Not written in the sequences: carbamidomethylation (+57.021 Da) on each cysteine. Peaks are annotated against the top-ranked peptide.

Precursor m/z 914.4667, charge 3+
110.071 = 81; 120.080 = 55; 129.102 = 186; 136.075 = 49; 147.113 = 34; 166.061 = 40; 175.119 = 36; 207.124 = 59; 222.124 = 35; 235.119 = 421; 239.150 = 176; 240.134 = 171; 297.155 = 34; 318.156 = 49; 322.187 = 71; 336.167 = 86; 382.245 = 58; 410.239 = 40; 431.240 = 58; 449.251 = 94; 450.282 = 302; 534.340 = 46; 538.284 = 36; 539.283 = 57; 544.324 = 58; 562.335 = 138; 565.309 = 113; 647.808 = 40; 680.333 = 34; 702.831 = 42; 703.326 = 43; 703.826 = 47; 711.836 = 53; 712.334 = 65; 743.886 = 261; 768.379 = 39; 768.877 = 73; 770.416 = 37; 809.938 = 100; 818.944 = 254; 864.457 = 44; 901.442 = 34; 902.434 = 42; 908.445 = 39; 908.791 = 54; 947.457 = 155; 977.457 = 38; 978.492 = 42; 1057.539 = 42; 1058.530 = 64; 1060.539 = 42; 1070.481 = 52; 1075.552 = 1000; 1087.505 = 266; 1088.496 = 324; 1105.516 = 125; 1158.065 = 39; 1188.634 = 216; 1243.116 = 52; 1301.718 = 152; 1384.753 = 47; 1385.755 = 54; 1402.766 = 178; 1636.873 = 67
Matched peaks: immonium H 110.071; b(2)-H2O^2 120.080; y(1)-H2O 129.102; y(1) 147.113; int PH-CO 207.124; int PH 235.119; b(2)-H2O 239.150; b(2)-NH3 240.134; b(3)-NH3 297.155; int PHT-H2O 318.156; int PHT 336.167; b(4)-NH3 410.239; int PHTL 449.251; y(3) 450.282; y(9)^2 538.284; b(5)-NH3 539.283; int PHTLL 562.335; y(4) 565.309; y(5) 680.333; b(13)-H2O^2 711.836; b(13)-NH3^2 712.334; b(14)-H2O^2 768.379; y(13)^2 770.416; y(14)-H2O^2 809.938; y(14)^2 818.944; y(7) 864.457; b(8)-H2O 901.442; parent-NH3^3 908.791; y(8) 978.492; y(9)-H2O 1057.539; y(9)-NH3 1058.530; y(9) 1075.552; b(10)-H2O 1087.505; b(10)-NH3 1088.496; b(10) 1105.516; y(20)^2 1158.065; y(10) 1188.634; y(22)^2 1243.116; y(11) 1301.718; y(12)-H2O 1384.753; y(12)-H2O isotope 1385.755; y(12) 1402.766; y(14) 1636.873
Peptide candidates:
1. QKGLEFTDADPHTLLPNALDDFRK, confident, 99%
Monoisotopic mass: 2740.3820 Da
Mass error: -1.4 ppm
Explained intensity: 81%
Cleavages seen: 14 of 23
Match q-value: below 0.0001
Precursor neutral mass: 2740.378 Da
Residues the ladder does not order: Q1-K2, G3-L4, E5-D10, A18-L19, F22-R23

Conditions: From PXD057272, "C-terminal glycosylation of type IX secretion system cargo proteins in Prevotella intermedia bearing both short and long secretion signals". Species of origin: Prevotella intermedia ATCC 25611 = DSM 20706. Sample conditions: strain: ATCC 25611; medium: brain-heart infusion and tryptic soy broth with hemin, vitamin K and cysteine; time: 24 h growth. Cleaved with trypsin. Instrument for these spectra: Orbitrap Fusion Lumos.